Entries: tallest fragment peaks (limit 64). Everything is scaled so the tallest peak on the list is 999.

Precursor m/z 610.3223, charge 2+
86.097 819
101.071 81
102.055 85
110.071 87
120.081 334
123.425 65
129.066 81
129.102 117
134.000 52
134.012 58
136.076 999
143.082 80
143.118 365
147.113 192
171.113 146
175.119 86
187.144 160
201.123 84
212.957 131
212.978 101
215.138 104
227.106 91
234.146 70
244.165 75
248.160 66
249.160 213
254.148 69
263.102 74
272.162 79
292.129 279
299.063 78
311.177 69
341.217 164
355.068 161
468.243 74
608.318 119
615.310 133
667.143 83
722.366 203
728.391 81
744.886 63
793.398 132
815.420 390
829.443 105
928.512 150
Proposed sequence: AGYLSLFGYTK (0.99)
Modifications: none; Formula: C59H86N12O16; Theoretical neutral mass: 1218.6285 Da; Precursor error: +1.3 ppm; Intensity explained: 54%; Bond coverage: 8 of 10; Protein match: Cytochrome P450 family 8 subfamily B member 1 (A0AAA9S6M8); Protein positions: 180-190; Neutral mass: 1218.630 Da; Order not fixed by the main ion series: A1-G2, G8-Y9
Interpreted peaks:
86.097 819 immonium L/I
101.071 81 a2
102.055 85 ?
110.071 87 ?
120.081 334 immonium F
123.425 65 ?
129.066 81 b2
129.102 117 y1-H2O
134.000 52 ?
134.012 58 ?
136.076 999 immonium Y
143.082 80 ?
143.118 365 ?
147.113 192 y1
171.113 146 ?
175.119 86 ?
187.144 160 ?
201.123 84 internal-LS
212.957 131 ?
212.978 101 ?
215.138 104 ?
227.106 91 ?
234.146 70 ?
244.165 75 ?
248.160 66 y2
249.160 213 ?
254.148 69 ?
263.102 74 ?
272.162 79 ?
292.129 279 b3
299.063 78 ?
311.177 69 ?
341.217 164 ?
355.068 161 ?
468.243 74 y4
608.318 119 ?
615.310 133 y5
667.143 83 ?
722.366 203 ?
728.391 81 y6
744.886 63 ?
793.398 132 ?
815.420 390 y7
829.443 105 ?
928.512 150 y8

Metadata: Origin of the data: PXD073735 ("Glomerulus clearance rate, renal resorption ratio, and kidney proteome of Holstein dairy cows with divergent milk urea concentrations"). Taxonomy: Bos taurus. Recorded for this sample: strain: German Holstein; material: kidney cortex and medulla; medium: total mixed ration, 15% crude protein. The proteins were cleaved with trypsin. What were the spectra measured on? Q Exactive HF.